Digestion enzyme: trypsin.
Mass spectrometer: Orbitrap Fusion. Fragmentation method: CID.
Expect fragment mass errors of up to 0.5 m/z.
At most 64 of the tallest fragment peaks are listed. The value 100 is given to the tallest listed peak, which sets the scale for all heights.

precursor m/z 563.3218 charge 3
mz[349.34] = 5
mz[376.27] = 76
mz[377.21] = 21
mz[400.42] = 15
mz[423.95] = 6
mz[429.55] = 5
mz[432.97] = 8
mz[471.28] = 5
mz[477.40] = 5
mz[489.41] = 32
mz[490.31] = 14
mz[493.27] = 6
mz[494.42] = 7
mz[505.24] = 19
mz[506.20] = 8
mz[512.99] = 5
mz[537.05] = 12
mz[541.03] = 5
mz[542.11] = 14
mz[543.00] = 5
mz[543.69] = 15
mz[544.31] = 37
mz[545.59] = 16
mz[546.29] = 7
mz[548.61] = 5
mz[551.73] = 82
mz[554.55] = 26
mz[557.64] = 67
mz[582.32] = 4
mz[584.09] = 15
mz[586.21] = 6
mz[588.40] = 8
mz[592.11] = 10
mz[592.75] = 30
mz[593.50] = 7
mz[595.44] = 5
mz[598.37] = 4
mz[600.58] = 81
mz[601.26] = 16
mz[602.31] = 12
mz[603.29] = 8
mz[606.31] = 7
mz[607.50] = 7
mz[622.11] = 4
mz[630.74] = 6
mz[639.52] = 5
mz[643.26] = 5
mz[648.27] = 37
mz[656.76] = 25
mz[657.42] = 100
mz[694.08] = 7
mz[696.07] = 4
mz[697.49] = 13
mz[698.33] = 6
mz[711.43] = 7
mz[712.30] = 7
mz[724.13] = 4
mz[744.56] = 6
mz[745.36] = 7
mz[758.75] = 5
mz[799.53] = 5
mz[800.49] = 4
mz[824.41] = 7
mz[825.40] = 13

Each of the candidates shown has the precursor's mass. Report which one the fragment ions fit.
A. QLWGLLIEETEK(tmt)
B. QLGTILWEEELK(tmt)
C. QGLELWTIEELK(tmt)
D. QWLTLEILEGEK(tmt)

A
In terms of matched b and y ions, the counts are 12 for A, 6 for B, 4 for C and 3 for D.

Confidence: confident, 99%
Marked peaks: {"376.27": "y1", "505.24": "y2", "606.31": "y3", "432.97": "y5 2+", "489.41": "y6 2+", "598.37": "b5", "711.43": "b6", "824.41": "b7", "542.11": "b9 2+", "592.75": "b10 2+", "656.76": "b11 2+", "537.05": "y7-H2O 2+", "557.64": "prec-H2O 3+", "377.21": "y1 iso1", "506.20": "y2 iso1"}